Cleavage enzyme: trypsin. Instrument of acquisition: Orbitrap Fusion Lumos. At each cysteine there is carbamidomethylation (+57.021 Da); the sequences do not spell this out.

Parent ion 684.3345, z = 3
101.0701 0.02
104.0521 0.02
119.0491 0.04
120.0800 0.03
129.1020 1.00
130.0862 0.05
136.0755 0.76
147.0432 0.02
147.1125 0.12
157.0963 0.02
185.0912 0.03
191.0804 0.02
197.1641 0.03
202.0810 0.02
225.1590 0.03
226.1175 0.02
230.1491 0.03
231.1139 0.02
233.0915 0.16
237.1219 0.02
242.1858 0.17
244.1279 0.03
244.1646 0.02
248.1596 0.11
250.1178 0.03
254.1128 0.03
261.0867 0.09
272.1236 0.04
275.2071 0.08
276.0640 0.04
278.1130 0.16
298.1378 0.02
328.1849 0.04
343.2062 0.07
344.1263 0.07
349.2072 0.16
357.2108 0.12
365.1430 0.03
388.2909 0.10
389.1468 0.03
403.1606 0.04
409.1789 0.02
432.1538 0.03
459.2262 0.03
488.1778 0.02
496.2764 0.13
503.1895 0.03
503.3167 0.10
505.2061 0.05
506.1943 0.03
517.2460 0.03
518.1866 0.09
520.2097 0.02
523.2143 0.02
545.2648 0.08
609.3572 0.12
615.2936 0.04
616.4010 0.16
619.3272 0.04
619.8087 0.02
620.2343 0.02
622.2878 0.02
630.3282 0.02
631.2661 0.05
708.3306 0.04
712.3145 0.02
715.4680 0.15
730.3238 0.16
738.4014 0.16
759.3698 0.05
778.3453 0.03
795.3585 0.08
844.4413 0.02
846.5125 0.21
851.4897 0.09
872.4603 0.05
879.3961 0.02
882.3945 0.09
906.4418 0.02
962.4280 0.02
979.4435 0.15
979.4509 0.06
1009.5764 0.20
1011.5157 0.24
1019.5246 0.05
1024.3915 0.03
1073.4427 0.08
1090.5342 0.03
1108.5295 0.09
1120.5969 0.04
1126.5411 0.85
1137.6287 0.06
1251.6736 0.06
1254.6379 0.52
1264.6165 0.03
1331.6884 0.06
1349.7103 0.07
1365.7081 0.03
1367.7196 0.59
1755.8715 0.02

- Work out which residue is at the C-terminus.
  The residue is lysine (K).

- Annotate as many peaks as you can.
  y1 = 147.1125, y2 = 275.2071, y3 = 388.2909, y4 = 503.3167, y5 = 616.4010, y6 = 715.4680, y7 = 846.5125, y8 = 1009.5764, y9 = 1137.6287, y10 = 1251.6736, y11 = 1365.7081, b2 = 278.1130, b3 = 365.1430, b5 = 523.2143, y1-H2O = 129.1020, y1-NH3 = 130.0862, y9-NH3 = 1120.5969, y15-H2O = 1755.8715, b2-NH3 = 261.0867, b5-H2O = 505.2061, a2 = 250.1178, int. VLD = 328.1849, int. DLK = 357.2108, int. MVLD = 459.2262, int. YNNQ = 520.2097, immonium Q = 101.0701, immonium M = 104.0521, immonium Y = 136.0755

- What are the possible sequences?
  YNSGTYNNQYMVLDLKK (prob. 0.99)

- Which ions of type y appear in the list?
  y1, y2, y3, y4, y5, y6, y7, y8, y9, y10 and y11.